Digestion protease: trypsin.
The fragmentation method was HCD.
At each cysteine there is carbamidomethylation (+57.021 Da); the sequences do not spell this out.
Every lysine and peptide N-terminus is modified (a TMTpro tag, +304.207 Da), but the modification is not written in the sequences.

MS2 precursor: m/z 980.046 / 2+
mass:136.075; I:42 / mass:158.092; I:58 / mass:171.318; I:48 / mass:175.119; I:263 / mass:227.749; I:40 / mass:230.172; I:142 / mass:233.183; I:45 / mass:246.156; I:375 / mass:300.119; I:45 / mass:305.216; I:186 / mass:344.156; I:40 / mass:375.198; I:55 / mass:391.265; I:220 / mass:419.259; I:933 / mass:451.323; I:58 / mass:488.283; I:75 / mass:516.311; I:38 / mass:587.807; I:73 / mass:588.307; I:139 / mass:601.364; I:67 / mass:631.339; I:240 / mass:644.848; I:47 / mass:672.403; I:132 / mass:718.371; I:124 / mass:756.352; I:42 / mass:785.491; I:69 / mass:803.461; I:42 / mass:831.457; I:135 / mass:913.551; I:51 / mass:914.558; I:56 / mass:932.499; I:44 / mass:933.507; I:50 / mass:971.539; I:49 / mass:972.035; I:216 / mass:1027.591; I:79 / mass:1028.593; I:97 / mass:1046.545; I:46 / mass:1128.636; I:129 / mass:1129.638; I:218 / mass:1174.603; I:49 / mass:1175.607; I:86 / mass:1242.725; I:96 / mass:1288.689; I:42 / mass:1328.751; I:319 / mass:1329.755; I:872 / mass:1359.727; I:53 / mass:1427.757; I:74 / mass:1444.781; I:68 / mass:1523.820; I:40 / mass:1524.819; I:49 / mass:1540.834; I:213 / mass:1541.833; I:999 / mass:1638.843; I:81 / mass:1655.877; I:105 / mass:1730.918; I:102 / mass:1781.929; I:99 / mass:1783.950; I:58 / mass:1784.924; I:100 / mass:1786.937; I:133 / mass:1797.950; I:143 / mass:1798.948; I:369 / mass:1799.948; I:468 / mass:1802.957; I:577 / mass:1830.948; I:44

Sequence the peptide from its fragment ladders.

The precursor m/z of 980.046 at charge 2+ translates to a neutral mass of 1958.077 Da.

y series, C-terminal end first, starting from the mass of water plus a proton (19.018):
y1 175.119: +156.101 = R
y2 246.156: +71.037 = A
y3 375.198: +129.042 = E
y4 488.283: +113.085 = L/I
y5 601.364: +113.081 = L/I
y6 672.403: +71.039 = A
y7 785.491: +113.088 = L/I
y8 913.551: +128.060 = Q
y9 1027.591: +114.040 = N
y10 1128.636: +101.045 = T
y12 1328.751: +200.115 = perhaps L/I + S, or T + V (order unknown)
y14 1540.834: +212.083 = perhaps D + P (order unknown)
How far from the last y ion to MH+? 418.25 = N with the terminal +304.21

Series: b; read from: N-terminus; start: a proton (1.007):
b1 419.259: +418.252 = N with the terminal +304.21
b2 516.311: +97.052 = P
b3 631.339: +115.028 = D
b4 718.371: +87.032 = S
b5 831.457: +113.086 = L/I
b6 932.499: +101.042 = T
b7 1046.545: +114.046 = N
b8 1174.603: +128.058 = Q

The peptide comes out as NPDSITNQIALLEAR, calculated mass 1958.076 Da. The mass differences alone cannot distinguish L from I.

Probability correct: 99%
Explained peaks: 419.259 b1 | 246.156 y2 | 1328.751 y12 | 175.119 y1 | 631.339 b3 | 391.265 a1 | 1540.834 y14 | 305.216 tag ion | 831.457 b5 | 672.403 y6 | 1128.636 y10 | 718.371 b4 | 1028.593 y9 13C | 1027.591 y9 | 488.283 y4 | 785.491 y7 | 601.364 y5 | 158.092 y1-NH3 | 914.558 y8 13C | 375.198 y3 | 913.551 y8 | 933.507 b6 13C | 1524.819 y14-NH3 13C | 1174.603 b8 | 971.539 prec-NH3++ | 1046.545 b7 | 300.119 internal PDS | 932.499 b6 | 803.461 a5 | 1523.820 y14-NH3 | 344.156 internal TNQ | 516.311 b2